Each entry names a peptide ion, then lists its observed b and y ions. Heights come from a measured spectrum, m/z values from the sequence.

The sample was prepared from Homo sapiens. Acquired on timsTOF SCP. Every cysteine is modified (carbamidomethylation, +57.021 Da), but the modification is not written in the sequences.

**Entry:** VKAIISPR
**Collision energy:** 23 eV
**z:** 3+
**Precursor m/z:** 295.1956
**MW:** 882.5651
MZ;intensity;label
272.172;3225;y2
299.208;5161;b3
359.204;5566;y3
412.292;9999;b4
472.288;5727;y4
$$$$

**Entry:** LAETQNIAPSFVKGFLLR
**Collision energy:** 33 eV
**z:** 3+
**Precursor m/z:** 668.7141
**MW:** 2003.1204
MZ;intensity;label
401.287;4599;y3
415.219;5000;b4
548.355;5097;y4
582.350;7597;y10²⁺
605.377;9999;y5
617.869;7201;y11²⁺
657.320;8197;b6
674.411;2099;y12²⁺
731.432;7699;y13²⁺
733.472;9501;y6
770.404;3999;b7
832.540;5698;y7
845.986;5000;y15²⁺
910.507;5400;y16²⁺
1163.693;5898;y10
$$$$

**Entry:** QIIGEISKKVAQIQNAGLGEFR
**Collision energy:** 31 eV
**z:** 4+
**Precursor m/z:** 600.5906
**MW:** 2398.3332
MZ;intensity;label
322.187;7162;y2
355.234;6030;b3
375.201;4255;y7²⁺
412.255;6381;b4
451.230;4255;y3
499.306;3972;b9²⁺
508.251;9999;y4
541.298;6879;b5
621.336;3191;y5
648.388;3474;b12²⁺
678.357;9574;y6
749.394;2553;y7
825.981;5107;b15²⁺
863.437;2837;y8
1039.584;6381;b20²⁺
1167.710;3261;b11
$$$$

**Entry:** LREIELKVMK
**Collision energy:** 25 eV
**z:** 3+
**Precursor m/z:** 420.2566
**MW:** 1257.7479
MZ;intensity;label
253.162;8900;y4²⁺
270.192;6044;b2
278.153;3845;y2
377.222;9999;y3
399.235;8129;b3
491.308;5385;b8²⁺
495.289;3845;y8²⁺
505.317;7470;y4
512.319;7582;b4
618.401;6044;y5
641.362;5932;b5
747.443;3515;y6
754.446;4394;b6
882.541;2636;b7
981.609;5385;b8
$$$$

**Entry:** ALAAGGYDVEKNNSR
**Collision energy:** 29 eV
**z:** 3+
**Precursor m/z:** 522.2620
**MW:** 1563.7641
MZ;intensity;label
376.194;2788;y3
423.725;4545;y7²⁺
481.239;1758;y8²⁺
490.237;6000;y4
562.770;3818;y9²⁺
591.281;3940;y10²⁺
618.332;6850;y5
619.792;3515;y11²⁺
655.310;3274;y12²⁺
690.829;9999;y13²⁺
747.371;5395;y14²⁺
747.374;5029;y6
846.443;4182;y7
961.470;2666;y8
1124.533;2060;y9
1181.555;2788;y10
1238.576;1273;y11
$$$$

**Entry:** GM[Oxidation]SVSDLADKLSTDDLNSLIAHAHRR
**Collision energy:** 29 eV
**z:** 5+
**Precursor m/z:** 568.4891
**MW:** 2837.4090
MZ;intensity;label
205.064;3274;b2
292.096;2727;b3
331.220;2424;y2
338.691;6122;y5²⁺
374.210;6484;y6²⁺
430.752;9394;y7²⁺
487.294;4060;y8²⁺
510.737;6362;b10²⁺
530.810;4665;y9²⁺
539.316;2121;y4
587.831;9999;y10²⁺
593.224;1940;b6
644.373;2242;y11²⁺
676.375;3332;y5
701.887;5517;y12²⁺
747.412;3213;y6
759.400;5395;y13²⁺
776.346;3576;b15²⁺
777.345;2303;b8
860.496;2121;y7
909.982;3393;y16²⁺
$$$$